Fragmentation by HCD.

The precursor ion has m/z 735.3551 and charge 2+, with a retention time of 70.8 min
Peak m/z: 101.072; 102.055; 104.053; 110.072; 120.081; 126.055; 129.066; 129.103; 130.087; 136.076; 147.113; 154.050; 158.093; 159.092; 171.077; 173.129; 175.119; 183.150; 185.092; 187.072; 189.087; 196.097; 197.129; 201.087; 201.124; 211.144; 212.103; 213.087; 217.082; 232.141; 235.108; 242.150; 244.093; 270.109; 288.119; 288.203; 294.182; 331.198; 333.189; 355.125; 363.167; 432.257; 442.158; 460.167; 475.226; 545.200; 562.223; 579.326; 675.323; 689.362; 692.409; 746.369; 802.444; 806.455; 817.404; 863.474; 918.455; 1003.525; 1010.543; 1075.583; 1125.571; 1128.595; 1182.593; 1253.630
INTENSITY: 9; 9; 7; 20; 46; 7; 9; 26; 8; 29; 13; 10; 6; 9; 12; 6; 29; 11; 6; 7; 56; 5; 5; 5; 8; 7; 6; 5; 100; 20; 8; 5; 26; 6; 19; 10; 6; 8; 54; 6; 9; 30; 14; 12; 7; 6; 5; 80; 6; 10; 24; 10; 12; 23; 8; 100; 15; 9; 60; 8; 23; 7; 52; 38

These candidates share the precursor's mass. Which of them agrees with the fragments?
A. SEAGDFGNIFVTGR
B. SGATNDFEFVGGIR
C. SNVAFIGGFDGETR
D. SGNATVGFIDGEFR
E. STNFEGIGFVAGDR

A
Matched b and y ions stand at 15 for A, 2 for B, 3 for C, 1 for D and 2 for E.

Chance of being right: 0.99
Ion assignments: {"y8": 863.474, "b2": 217.082, "y5": 579.326, "y9": 1010.543, "a2": 189.087, "y3": 333.189, "y11": 1182.593, "immonium F": 120.081, "y12": 1253.630, "y4": 432.257, "y1": 175.119, "internal AGD": 244.093, "y6": 692.409, "y10": 1125.571, "y7": 806.455, "y2": 232.141, "b3": 288.119, "b5-H2O": 442.158, "b5": 460.167, "immonium E": 102.055, "internal AG-CO": 101.072, "internal AG": 129.066, "internal VT": 201.124, "internal VT-CO": 173.129, "b3-H2O": 270.109, "y1-NH3": 158.093, "internal EA": 201.087}